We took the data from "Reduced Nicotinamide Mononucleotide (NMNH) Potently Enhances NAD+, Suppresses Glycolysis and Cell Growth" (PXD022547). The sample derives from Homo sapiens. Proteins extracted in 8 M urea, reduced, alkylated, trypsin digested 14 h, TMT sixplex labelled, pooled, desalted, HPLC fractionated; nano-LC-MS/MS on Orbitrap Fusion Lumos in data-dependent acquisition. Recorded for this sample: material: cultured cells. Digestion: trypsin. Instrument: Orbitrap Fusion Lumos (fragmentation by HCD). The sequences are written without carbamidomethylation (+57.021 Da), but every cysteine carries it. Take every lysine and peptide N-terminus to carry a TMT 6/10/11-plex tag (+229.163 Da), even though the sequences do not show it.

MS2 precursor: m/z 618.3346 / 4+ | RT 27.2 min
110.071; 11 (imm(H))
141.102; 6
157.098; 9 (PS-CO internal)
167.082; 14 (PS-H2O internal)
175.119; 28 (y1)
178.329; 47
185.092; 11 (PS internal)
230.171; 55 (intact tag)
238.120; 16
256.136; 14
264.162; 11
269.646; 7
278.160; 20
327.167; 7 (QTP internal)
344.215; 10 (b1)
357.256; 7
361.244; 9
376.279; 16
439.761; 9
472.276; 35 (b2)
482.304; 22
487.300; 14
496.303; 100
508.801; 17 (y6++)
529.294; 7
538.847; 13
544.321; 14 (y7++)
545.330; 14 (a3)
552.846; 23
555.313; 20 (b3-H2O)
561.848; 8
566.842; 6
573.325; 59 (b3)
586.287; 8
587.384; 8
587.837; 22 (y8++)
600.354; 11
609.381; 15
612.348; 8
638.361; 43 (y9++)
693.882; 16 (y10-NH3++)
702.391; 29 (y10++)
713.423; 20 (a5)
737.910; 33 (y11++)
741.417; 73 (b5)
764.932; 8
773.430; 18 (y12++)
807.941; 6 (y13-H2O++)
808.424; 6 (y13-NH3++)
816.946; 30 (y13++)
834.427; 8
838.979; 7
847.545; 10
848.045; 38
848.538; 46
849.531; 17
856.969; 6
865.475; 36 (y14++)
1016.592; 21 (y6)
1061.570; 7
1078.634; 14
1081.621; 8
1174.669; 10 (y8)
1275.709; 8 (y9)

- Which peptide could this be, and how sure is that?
  NQTPAPSAAQTSAPSKYHR
Confidence in the match: 99%

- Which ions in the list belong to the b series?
  b1, b2, b3 and b5.

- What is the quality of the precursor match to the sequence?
  The m/z should be 618.3355 in theory, so the error is -1.5 ppm.

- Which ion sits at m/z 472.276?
  m/z 472.276 represents b2, namely the first 2 residues (NQ), charge 1+.